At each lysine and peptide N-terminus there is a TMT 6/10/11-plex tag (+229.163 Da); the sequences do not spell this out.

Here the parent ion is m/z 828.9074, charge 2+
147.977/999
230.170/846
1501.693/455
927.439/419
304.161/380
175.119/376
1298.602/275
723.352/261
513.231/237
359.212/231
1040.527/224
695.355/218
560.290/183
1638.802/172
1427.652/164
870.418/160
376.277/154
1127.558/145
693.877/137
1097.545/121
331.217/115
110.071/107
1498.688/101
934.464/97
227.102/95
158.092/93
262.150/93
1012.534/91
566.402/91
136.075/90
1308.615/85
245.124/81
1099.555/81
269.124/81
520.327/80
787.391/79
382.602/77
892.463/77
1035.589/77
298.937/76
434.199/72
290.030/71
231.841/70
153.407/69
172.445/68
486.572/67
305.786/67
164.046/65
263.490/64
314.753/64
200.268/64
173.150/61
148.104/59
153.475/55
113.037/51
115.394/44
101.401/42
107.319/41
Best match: ESNYFGLSPEER
P(correct): 99%
PTMs: only the fixed ones
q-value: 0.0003
Protein's organism: Canis lupus
Observed mass: 1655.800 Da
Order not shown by the fragments: S2-N3, P9-E10
Annotated peaks:
175.119,y1
304.161,y2
787.391,y7
934.464,y8
1298.602,y11
359.212,b1
560.290,b3
723.352,b4
870.418,b5
927.439,b6
1040.527,b7
1127.558,b8
158.092,y1-NH3
513.231,y4-NH3
331.217,a1
695.355,a4
1012.534,a7
136.075,imm. Y
230.170,intact tag

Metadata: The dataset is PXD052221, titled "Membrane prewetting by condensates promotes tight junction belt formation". Source organism: Canis lupus familiaris. The sample: strain: MDCK-II. Digested with trypsin. Which instrument? Orbitrap Fusion Lumos.